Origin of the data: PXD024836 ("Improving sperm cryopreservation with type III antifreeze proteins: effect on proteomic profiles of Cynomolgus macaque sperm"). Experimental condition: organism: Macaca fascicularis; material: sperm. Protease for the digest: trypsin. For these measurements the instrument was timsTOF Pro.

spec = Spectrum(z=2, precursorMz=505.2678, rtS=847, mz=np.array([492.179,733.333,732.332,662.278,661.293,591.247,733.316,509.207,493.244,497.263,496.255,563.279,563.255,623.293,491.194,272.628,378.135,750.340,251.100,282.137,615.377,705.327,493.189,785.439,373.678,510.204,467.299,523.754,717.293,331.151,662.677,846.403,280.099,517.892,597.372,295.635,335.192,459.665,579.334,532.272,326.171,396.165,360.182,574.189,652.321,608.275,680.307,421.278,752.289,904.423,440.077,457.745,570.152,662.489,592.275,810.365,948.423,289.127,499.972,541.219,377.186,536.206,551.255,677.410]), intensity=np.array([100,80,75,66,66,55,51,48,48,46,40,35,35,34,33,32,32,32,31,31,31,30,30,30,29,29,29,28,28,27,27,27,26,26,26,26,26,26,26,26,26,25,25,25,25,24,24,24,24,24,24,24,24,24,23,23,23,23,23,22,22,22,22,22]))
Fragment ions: [(615.38, "y6"), (509.21, "b4"), (608.28, "b5 +V"), (750.34, "b7 +AA"), (378.14, "b3-NH3"), (491.19, "b4-H2O"), (492.18, "b4-NH3"), (591.25, "b5-NH3"), (295.64, "b5-H2O(2+)"), (661.29, "b6-H2O"), (662.28, "b6-NH3"), (331.15, "b6-H2O(2+)"), (732.33, "b7-H2O"), (733.33, "b7-NH3"), (846.40, "b8-NH3")]
Shortlist:
1. QEHNVAALK	90%
Mods: none
Elemental formula: C43H72N14O14
Precursor mass error: -14.0 ppm
Explained intensity: 35%
Bond coverage: 4 of 8
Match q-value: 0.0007
Termini: one end was not made by the enzyme
Order not shown by the fragments: Q1-H3, L8-K9